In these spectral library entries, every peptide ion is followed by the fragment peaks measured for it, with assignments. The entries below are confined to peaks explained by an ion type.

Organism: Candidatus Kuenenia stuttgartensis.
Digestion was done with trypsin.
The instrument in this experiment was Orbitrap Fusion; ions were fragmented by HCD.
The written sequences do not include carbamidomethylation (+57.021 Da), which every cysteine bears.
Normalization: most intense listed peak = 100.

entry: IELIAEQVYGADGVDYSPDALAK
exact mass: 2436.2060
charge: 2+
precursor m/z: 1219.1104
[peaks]
243.14 [66] <b2+>
356.22 [100] <b3+>
427.26 [42] <int ELIA>
614.35 [94] <y6+>
701.39 [60] <y7+>
797.44 [30] <b7+>
864.45 [36] <y8+>
979.48 [50] <y9+>
1135.57 [49] <y11+>
1250.60 [37] <y12+>
1378.65 [70] <y14+>
1541.72 [86] <y15+>
Assignment confidence: 0.98

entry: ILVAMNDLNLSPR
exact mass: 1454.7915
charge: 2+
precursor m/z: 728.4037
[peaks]
143.12 [7] <int VA-CO>
171.11 [6] <int VA>
175.12 [4] <y1+>
185.17 [4] <int LV-CO>
199.18 [46] <a2+>
213.16 [4] <int LV>
227.18 [75] <b2+>
255.15 [3] <y2-NH3+>
272.17 [14] <y2+>
284.20 [9] <int LVA>
326.25 [18] <b3+>
359.21 [24] <y3+>
361.12 [3] <int MND>
369.29 [3] <a4+>
397.28 [7] <b4+>
415.24 [3] <int LVAM>
472.29 [7] <y4+>
530.27 [2] <y9++>
586.33 [15] <y5+>
699.42 [25] <y6+>
814.45 [18] <y7+>
870.49 [5] <b8+>
911.46 [4] <y8-NH3+>
928.49 [53] <y8+>
1042.50 [3] <y9-NH3+>
1059.53 [57] <y9+>
1113.54 [4] <y10-NH3+>
1130.57 [100] <y10+>
1212.61 [3] <y11-NH3+>
1229.64 [60] <y11+>
1342.72 [4] <y12+>
Assignment confidence: 0.99

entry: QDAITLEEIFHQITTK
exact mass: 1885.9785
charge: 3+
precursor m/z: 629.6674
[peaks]
120.08 [16] <imm. F>
129.10 [17] <y1-H2O+>
130.09 [13] <y1-NH3+>
147.11 [26] <y1+>
187.15 [59] <int IT-CO>
215.14 [46] <int IT>
216.10 [8] <a2+>
226.08 [19] <b2-H2O+>
227.07 [15] <b2-NH3+>
243.14 [15] <int LE>
244.09 [27] <b2+>
248.16 [26] <y2+>
259.09 [16] <int EE>
286.18 [9] <int AIT>
297.12 [17] <b3-H2O+>
298.10 [18] <b3-NH3+>
315.13 [30] <b3+>
344.18 [15] <int TLE>
349.21 [34] <y3+>
364.21 [16] <y6++>
372.18 [17] <int LEE>
410.21 [15] <b4-H2O+>
411.19 [9] <b4-NH3+>
413.20 [8] <int FHQ>
437.74 [13] <y7++>
462.29 [20] <y4+>
473.23 [22] <int TLEE>
494.29 [12] <y8++>
511.25 [11] <b5-H2O+>
512.24 [19] <b5-NH3+>
526.28 [10] <int IFHQ>
549.80 [11] <y9-H2O++>
558.81 [18] <y9++>
573.33 [8] <y5-NH3+>
590.35 [37] <y5+>
614.33 [24] <y10-H2O++>
623.33 [42] <y10++>
623.67 [60] <p-H2O+++>
679.87 [42] <y11++>
704.35 [19] <b12-H2O++>
721.39 [10] <y12-H2O++>
727.41 [70] <y6+>
730.40 [100] <y12++>
753.38 [19] <b7-H2O+>
786.94 [15] <y13++>
822.46 [12] <y14++>
874.48 [92] <y7+>
882.42 [39] <b8-H2O+>
987.57 [33] <y8+>
995.51 [12] <b9-H2O+>
1116.61 [35] <y9+>
1142.58 [8] <b10-H2O+>
1245.65 [44] <y10+>
Assignment confidence: 0.99

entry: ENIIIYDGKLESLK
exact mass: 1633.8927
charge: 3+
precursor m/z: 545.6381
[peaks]
129.10 [28] <y1-H2O+>
130.09 [14] <y1-NH3+>
136.08 [51] <imm. Y>
147.11 [21] <y1+>
199.18 [74] <int II-CO>
226.08 [41] <b2-H2O+>
227.18 [32] <int II>
244.09 [39] <b2+>
339.17 [28] <b3-H2O+>
347.23 [11] <y3+>
357.18 [11] <b3+>
387.74 [20] <y7++>
445.26 [18] <y8++>
476.27 [10] <y4+>
526.79 [81] <y9++>
583.33 [74] <y10++>
589.36 [25] <y5+>
639.87 [30] <y11++>
774.48 [37] <y7+>
889.50 [74] <y8+>
1052.57 [100] <y9+>
1165.65 [20] <y10+>
Assignment confidence: 0.99

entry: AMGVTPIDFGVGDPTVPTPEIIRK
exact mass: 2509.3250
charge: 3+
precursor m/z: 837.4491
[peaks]
129.10 [7] <y1-H2O+>
171.11 [6] <int TP-CO>
175.09 [19] <a2+>
181.10 [7] <int TP-H2O>
199.11 [8] <int TP>
203.09 [15] <b2+>
240.14 [3] <int GVT-H2O>
258.15 [7] <int GVT>
260.11 [22] <b3+>
326.17 [12] <int PID>
331.18 [15] <a4+>
359.18 [6] <b4+>
378.24 [11] <y6++>
427.22 [4] <int TPID>
432.23 [3] <a5+>
442.21 [5] <b5-H2O+>
460.22 [9] <b5+>
473.24 [4] <int PIDF>
477.29 [9] <y8++>
529.38 [4] <y4+>
530.26 [5] <int PIDFG>
625.88 [6] <y11++>
629.33 [5] <int PIDFGV>
755.48 [23] <y6+>
856.53 [4] <y7+>
863.48 [5] <y16++>
921.00 [6] <y17++>
935.57 [4] <y8-H2O+>
953.58 [100] <y8+>
1026.07 [23] <y19++>
1052.65 [7] <y9+>
1076.59 [12] <y20++>
1154.64 [5] <y22++>
1250.75 [44] <y11+>
1260.60 [4] <b13+>
1365.78 [3] <y12+>
1422.80 [13] <y13+>
1578.89 [4] <y15+>
Assignment confidence: 0.99